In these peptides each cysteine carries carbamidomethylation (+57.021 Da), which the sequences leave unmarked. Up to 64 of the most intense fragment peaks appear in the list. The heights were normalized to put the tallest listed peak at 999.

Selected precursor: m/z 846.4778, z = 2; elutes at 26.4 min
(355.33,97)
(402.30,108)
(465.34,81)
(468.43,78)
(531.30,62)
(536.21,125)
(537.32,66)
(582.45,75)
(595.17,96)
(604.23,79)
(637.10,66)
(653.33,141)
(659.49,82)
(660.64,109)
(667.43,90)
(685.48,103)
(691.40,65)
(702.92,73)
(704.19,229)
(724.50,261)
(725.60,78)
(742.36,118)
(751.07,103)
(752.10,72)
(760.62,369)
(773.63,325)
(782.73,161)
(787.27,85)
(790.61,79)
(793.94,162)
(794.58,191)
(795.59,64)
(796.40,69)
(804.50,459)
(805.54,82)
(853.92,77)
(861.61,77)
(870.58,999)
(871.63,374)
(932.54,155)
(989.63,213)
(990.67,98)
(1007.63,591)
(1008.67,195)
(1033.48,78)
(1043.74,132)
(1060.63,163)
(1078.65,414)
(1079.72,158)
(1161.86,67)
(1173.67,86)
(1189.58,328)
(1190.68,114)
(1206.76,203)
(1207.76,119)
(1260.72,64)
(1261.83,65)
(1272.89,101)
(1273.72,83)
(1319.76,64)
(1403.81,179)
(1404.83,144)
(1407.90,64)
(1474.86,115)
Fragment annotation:
m/z 402.30: y4
m/z 531.30: y5 +E
m/z 659.49: y6 +K
m/z 870.58: y8 +PN
m/z 1007.63: y9 +H
m/z 1078.65: y10 +A
m/z 1206.76: y11 +Q
m/z 1319.76: y12 +I
m/z 660.64: y12++
m/z 704.19: y13++ +S
m/z 760.62: y14++ +L
m/z 685.48: b7
m/z 1033.48: b10 +HPN
m/z 1161.86: b11 +K
m/z 1403.81: b13 +EL
m/z 1474.86: b14 +A
m/z 989.63: y9-H2O
m/z 1060.63: y10-H2O
m/z 355.33: b4-H2O
m/z 468.43: b5-H2O
m/z 667.43: b7-H2O
m/z 804.50: b8-H2O
m/z 773.63: y7 or b15++
m/z 805.54: b8-H2O isotope
m/z 871.63: y8 isotope
m/z 990.67: y9-H2O isotope
m/z 1008.67: y9 isotope
m/z 1079.72: y10 isotope
m/z 1207.76: y11 isotope
m/z 1404.83: b13 isotope
Shortlist:
1. TALSIQAHPNKELAAK (confidence 0.99)
Modifications: none; Chemical formula: C74H126N22O23; Monoisotopic mass: 1690.9366 Da; Mass error: +2.6 ppm; Backbone bonds with an ion: 12 of 15; Protein match: Mannose-6-phosphate isomerase (MPI, A0A1D5Q008); Location: 105-120; Taxon: Gallus gallus; Measured neutral mass: 1690.941 Da; Order taken from the database: T1-A2, P9-N10, A15-K16

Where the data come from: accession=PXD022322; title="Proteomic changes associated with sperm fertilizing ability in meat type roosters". The biological material was derived from Gallus gallus. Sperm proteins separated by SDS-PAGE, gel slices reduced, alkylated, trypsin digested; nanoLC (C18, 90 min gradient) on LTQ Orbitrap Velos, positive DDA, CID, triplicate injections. Sample conditions: material: spermatozoa. The digesting enzyme was trypsin. Mass spectrometer: LTQ Orbitrap Velos. Fragments were measured at unit resolution, so match them within 0.5 m/z.